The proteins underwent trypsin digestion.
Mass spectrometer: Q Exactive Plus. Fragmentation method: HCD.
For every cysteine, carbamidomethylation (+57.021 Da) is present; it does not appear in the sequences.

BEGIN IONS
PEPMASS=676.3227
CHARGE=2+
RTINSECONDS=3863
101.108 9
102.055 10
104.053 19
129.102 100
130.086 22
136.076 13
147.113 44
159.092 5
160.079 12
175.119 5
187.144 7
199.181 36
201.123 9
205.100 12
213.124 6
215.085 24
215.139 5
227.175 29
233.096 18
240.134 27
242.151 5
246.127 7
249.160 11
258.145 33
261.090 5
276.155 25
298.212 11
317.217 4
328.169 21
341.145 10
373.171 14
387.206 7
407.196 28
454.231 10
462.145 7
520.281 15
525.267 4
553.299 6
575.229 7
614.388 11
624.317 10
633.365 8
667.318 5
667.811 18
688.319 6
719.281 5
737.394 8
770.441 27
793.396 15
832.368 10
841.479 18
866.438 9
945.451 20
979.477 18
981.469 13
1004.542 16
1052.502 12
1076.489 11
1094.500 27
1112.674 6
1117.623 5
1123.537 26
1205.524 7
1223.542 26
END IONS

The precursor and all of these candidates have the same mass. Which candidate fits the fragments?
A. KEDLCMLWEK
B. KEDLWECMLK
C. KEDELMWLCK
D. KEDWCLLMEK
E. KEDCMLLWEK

Which one? D, KEDWCLLMEK. Ion types: b and y; matched: 9 for A, 7 for B, 7 for C, 16 for D and 9 for E.

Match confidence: secure
Fragment ions:
129.102	y1-H2O
147.113	y1
199.181	int. LL-CO
258.145	b2
227.175	int. LL
407.196	y3
1094.500	y8
240.134	b2-H2O
1223.542	y9
276.155	y2
130.086	y1-NH3
945.451	b7
104.053	immonium M
979.477	y7
667.811	prec-NH3++
520.281	y4
793.396	y6
373.171	b3
1076.489	b8
832.368	b6
102.055	immonium E
101.108	a1
633.365	y5
1205.524	b9
462.145	int. DWC
575.229	int. DWCL
387.206	int. CLL
261.090	int. ME
159.092	immonium W
667.318	prec-H2O++
719.281	b5
Likely also present: MTIYAPNEIVAK/2 at m/z 675.36, with b2 233.096, y3 317.217, y7 770.441, y8 841.479, y9 1004.542, y10 1117.623